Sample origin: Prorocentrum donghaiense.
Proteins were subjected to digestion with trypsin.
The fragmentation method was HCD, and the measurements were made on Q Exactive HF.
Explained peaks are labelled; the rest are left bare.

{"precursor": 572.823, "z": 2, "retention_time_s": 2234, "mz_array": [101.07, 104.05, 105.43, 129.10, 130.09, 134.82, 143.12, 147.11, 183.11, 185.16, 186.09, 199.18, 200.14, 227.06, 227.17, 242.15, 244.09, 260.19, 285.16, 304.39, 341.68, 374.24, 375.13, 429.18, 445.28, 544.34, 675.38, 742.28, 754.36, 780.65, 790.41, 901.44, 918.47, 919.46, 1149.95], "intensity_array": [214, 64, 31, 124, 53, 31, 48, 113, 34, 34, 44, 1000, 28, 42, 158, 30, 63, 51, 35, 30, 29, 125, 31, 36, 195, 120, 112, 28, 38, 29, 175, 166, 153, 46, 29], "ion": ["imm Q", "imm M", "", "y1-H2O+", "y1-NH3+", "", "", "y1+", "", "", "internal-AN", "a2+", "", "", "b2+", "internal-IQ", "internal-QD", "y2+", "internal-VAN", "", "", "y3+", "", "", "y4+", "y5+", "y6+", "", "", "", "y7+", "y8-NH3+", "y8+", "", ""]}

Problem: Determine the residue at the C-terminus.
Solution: It is lysine (K).

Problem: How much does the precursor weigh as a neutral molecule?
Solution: 1143.631 Da, calculated as (m/z − 1.00728) × 2.

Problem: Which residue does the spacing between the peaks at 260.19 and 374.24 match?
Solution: Gap 114.05: asparagine (N), residue mass 114.04.

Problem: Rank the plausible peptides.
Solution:
#1 LIQDMVANLK, 99%

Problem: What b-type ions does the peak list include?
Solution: b2.

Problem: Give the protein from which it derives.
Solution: Uncharacterized protein (PCOR1329_LOCUS77233, A0ABN9XJJ5, Prorocentrum cordatum), residues 46 to 55.